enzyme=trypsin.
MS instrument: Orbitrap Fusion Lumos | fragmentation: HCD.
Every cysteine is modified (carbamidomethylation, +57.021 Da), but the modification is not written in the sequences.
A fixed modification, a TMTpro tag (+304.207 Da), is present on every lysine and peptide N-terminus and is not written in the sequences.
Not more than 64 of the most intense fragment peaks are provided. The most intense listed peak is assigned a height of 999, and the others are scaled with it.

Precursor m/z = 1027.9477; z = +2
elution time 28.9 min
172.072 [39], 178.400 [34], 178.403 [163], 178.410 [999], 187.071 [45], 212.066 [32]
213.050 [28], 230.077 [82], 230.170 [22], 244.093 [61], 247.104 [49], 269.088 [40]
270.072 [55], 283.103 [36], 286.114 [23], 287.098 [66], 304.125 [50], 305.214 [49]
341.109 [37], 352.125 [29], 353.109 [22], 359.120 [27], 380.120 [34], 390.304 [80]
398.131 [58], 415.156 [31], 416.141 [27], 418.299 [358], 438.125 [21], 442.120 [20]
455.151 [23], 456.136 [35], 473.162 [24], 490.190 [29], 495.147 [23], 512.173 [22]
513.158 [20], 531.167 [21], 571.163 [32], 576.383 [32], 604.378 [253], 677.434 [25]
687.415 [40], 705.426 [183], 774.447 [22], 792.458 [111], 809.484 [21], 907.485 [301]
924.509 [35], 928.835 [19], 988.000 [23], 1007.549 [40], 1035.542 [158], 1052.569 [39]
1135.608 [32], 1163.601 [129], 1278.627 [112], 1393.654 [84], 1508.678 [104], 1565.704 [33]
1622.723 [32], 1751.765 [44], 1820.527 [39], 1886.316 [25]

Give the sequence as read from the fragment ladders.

Given a precursor m/z of 1027.9477 and a charge of 2+, the neutral mass equals 2053.881 Da.

Stepping through the y ions from the C-terminus, beginning from water plus a proton (19.018):
y2 247.104: +228.086 = a gap that may be M + P, or N + N (this step gives no order)
y3 304.125: +57.021 = G
y(n) 490.190: +186.065 = a gap that may be W, or A + D, or E + G (this step gives no order)
Subtract the last y ion from the whole peptide (MH+): 1564.70 = unidentified residues

b series (read from the N-terminus; start 1.007, a proton):
b1 418.299: +417.292 = L/I with the terminal +304.21
b2 604.378: +186.079 = W
b3 705.426: +101.048 = T
b4 792.458: +87.032 = S
b5 907.485: +115.027 = D
b6 1035.542: +128.057 = Q
b7 1163.601: +128.059 = Q
b8 1278.627: +115.026 = D
b9 1393.654: +115.027 = D
b10 1508.678: +115.024 = D
b11 1565.704: +57.026 = G
b12 1622.723: +57.019 = G
b13 1751.765: +129.042 = E
Spacing between the final b ion and MH+ minus water: 285.11 = unidentified residues

Partial sequence: LWTSDQQDDDGGEG[228.086]. L is written for L/I.

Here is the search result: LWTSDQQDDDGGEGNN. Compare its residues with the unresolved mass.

NN weighs 228.086, for the gap of 228.086.
Calculated mass 2053.879 Da; observed 2053.881 Da.

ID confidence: 99%
Annotated peaks:
* 172.072 = int. GN
* 187.071 = int. GE
* 230.077 = y2-NH3
* 244.093 = int. DQ
* 247.104 = y2
* 286.114 = y3-H2O
* 287.098 = y3-NH3
* 304.125 = y3
* 305.214 = whole tag
* 359.120 = int. QDD
* 390.304 = a1
* 415.156 = y4-H2O
* 416.141 = y4-NH3
* 418.299 = b1
* 473.162 = y5-NH3
* 490.190 = y5
* 576.383 = a2
* 604.378 = b2
* 677.434 = a3
* 687.415 = b3-H2O
* 705.426 = b3
* 774.447 = b4-H2O
* 792.458 = b4
* 907.485 = b5
* 1007.549 = a6
* 1035.542 = b6
* 1135.608 = a7
* 1163.601 = b7
* 1278.627 = b8
* 1393.654 = b9
* 1508.678 = b10
* 1565.704 = b11
* 1622.723 = b12
* 1751.765 = b13